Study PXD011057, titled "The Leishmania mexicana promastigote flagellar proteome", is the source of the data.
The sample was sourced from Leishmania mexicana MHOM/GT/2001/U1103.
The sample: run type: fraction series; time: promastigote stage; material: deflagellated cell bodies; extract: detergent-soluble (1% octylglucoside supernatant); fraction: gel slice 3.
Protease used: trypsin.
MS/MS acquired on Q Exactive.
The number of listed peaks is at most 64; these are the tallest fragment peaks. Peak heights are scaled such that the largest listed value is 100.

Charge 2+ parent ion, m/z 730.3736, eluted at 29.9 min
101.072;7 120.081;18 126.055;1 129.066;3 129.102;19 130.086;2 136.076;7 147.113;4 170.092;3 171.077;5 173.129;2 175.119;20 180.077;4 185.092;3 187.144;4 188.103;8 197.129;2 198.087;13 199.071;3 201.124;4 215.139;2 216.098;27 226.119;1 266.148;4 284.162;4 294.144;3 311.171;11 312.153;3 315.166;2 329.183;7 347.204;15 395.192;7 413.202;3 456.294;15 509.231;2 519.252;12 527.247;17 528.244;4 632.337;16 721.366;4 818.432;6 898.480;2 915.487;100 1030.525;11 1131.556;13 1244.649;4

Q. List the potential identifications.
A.
  QSLTDPSVLGDATR - 99%

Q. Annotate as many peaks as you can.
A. 101.072 a1, 173.129 int. SL-CO, 175.119 y1, 185.092 int. PS, 187.144 int. LT-CO, 188.103 a2, 197.129 int. LT-H2O, 198.087 b2-H2O, 199.071 b2-NH3, 201.124 int. SL, 215.139 int. LT, 216.098 b2, 266.148 int. PSV-H2O, 284.162 int. PSV, 311.171 b3-H2O, 312.153 b3-NH3, 329.183 b3, 347.204 y3, 413.202 b4-NH3, 519.252 y5, 527.247 b5-H2O, 632.337 y6, 721.366 precursor-H2O²⁺, 818.432 y8, 915.487 y9, 1030.525 y10, 1131.556 y11, 1244.649 y12

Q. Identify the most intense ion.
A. m/z 915.487 is assigned as y9, that is, the last 9 residues (PSVLGDATR), charge 1+.

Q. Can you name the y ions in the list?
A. y1, y3, y5, y6, y8, y9, y10, y11 and y12.